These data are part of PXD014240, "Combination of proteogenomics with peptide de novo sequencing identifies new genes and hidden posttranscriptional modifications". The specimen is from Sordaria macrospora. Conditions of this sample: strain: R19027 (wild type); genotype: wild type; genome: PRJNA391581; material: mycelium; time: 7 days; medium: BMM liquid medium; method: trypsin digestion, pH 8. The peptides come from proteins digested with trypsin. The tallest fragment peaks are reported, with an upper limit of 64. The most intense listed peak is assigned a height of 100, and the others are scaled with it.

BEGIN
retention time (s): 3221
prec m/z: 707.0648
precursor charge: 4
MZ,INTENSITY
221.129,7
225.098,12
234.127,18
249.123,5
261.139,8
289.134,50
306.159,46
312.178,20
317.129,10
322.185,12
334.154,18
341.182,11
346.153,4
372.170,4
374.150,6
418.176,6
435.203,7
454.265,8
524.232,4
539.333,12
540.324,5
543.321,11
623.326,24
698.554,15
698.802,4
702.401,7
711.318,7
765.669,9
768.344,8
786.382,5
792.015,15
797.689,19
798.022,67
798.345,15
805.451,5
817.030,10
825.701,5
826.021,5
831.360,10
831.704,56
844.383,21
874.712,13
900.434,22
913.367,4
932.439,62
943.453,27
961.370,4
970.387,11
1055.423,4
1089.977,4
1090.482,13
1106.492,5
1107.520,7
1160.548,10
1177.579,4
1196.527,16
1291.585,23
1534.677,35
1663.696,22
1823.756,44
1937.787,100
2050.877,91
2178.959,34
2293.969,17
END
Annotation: [(322.185, "y5 2+"), (932.439, "y7"), (524.232, "y8 2+"), (1160.548, "y9"), (1663.696, "y13"), (1823.756, "y14"), (1937.787, "y15"), (2050.877, "y16"), (2178.959, "y17"), (1089.977, "y17 2+"), (2293.969, "y18"), (797.689, "y19 3+"), (831.360, "y20 3+"), (334.154, "b2"), (435.203, "b3"), (1291.585, "b10"), (1534.677, "b12"), (306.159, "a2"), (221.129, "internal FT-CO"), (249.123, "internal FT"), (341.182, "internal PDK"), (454.265, "internal PDKL")]
Proposed peptide: WFTPDKLNC(cam)ENEMLDC(cam)ENPTRR
Match confidence: 0.99
Other contenders: none close
PTMs: carbamidomethylation on C9 and carbamidomethylation on C16; Share of listed intensity explained: 51%; Precursor neutral mass: 2824.230 Da; Order not fixed by the main ion series: W1-F2, N11-E12, C16-E17, N18-R22
Probably co-isolated: SHIVDYEVYINYPVDHR, 3+, precursor 707.01. Ions: b2 225.098, y2 312.178, y5 623.326, b7 844.383, y7 900.434, b8 943.453